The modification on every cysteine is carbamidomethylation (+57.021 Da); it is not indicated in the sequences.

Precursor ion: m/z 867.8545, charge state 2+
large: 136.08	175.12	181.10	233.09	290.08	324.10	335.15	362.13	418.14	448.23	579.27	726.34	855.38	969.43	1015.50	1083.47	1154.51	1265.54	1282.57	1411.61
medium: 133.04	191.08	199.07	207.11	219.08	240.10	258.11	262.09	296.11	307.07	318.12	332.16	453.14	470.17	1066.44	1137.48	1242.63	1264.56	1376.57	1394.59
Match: YCEQANNEFMLCR (firm, 99%)
Modified residues: only the fixed ones
Calculated monoisotopic mass: 1733.6960 Da
Precursor error: -0.9 ppm
Intensity explained: 75%
Cleavages seen: 11 of 12
Organism: Spodoptera frugiperda
Observed mass: 1733.694 Da
Ions assigned:
133.04,imm C(cam)
136.08,imm Y
175.12,y1
240.10,internal EQ-H2O
258.11,internal EQ
262.09,internal CE-CO
290.08,internal CE
296.11,a2
318.12,y2-NH3
324.10,b2
335.15,y2
418.14,internal CEQ
448.23,y3
453.14,b3
579.27,y4
726.34,y5
855.38,y6
969.43,y7
1066.44,y8-NH3
1083.47,y8
1137.48,y9-NH3
1154.51,y9
1264.56,y10-H2O
1265.54,y10-NH3
1282.57,y10
1394.59,y11-NH3
1411.61,y11

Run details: The study's record names Spodoptera frugiperda and Trichoplusia ni. Conditions of this sample: strain: Sf21; material: cells; extract: tryptic peptides, high pH reversed-phase prefractionated; method: MaxQuant Andromeda peak list, HCD FTMS. Enzymatic digestion was performed using trypsin. Multiply charged fragments may be listed at their singly charged m/z, since the data were charge-deconvoluted.